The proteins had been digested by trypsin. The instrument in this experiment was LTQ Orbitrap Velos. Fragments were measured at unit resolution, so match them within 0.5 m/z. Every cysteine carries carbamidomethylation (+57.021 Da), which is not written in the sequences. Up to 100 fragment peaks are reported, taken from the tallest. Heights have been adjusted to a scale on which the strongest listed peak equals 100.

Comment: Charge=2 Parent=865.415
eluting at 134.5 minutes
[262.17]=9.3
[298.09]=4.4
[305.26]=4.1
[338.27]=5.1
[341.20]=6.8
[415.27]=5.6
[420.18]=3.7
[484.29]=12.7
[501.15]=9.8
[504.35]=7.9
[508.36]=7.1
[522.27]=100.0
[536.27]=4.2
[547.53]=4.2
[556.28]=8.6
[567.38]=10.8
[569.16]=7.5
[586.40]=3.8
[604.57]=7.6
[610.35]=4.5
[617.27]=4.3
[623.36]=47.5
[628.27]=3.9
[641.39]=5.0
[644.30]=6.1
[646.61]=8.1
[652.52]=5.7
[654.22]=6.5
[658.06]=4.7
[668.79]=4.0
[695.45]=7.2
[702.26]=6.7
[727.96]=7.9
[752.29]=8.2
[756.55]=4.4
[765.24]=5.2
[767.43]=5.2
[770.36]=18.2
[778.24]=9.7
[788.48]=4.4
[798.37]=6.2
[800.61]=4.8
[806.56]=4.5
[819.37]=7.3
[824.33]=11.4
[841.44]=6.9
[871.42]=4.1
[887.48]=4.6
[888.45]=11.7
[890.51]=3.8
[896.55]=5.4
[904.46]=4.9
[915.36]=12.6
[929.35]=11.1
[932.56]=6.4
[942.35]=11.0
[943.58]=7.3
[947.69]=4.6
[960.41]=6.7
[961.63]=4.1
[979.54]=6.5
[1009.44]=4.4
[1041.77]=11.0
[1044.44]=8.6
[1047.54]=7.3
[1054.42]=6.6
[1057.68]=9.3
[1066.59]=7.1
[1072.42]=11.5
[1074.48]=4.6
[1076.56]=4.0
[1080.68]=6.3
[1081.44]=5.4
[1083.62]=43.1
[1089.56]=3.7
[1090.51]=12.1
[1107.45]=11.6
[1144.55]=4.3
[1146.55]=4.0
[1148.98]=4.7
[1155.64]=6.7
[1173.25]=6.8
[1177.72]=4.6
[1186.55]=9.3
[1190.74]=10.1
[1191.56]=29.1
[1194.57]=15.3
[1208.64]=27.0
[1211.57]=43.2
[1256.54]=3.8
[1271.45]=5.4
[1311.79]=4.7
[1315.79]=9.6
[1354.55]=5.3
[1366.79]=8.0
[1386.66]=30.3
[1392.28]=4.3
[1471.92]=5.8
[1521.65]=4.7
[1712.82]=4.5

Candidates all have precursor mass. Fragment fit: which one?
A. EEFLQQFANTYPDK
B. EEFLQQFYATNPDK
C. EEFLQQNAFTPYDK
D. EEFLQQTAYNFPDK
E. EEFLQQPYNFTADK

C fits best. Count of matched b and y ions: 9 for A, 5 for B, 12 for C, 6 for D and 6 for E.

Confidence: confident, 99%
Marked peaks:
262.17	y2
501.15	b4-H2O
504.35	y4-H2O
522.27	y4
623.36	y5
752.29	y6-H2O
770.36	y6
824.33	y7-NH3
841.44	y7
871.42	b7-H2O
942.35	b8-H2O
960.41	b8
1066.59	y9-NH3
1083.62	y9
1089.56	b9-H2O
1090.51	b9-NH3
1107.45	b9
1191.56	b10-NH3
1194.57	y10-NH3
1208.64	b10
1211.57	y10